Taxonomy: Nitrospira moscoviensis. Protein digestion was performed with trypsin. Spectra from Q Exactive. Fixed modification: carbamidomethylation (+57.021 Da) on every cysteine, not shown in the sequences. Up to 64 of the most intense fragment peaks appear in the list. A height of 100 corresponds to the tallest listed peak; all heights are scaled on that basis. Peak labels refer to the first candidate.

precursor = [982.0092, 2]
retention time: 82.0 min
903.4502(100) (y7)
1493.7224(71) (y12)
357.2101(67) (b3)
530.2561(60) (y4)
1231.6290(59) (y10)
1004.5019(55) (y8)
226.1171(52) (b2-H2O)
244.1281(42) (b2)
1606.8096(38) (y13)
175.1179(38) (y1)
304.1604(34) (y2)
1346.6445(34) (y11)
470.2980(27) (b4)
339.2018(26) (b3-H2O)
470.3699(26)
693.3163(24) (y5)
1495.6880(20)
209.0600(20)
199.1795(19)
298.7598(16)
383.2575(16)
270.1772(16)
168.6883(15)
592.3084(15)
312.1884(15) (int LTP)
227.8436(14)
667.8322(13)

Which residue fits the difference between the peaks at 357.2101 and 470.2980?
The interval measures 113.0879 and matches leucine or isoleucine (L/I), residue mass 113.0841.

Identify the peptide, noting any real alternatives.
DKILFDNLTPLYPEER
Estimated confidence: 99%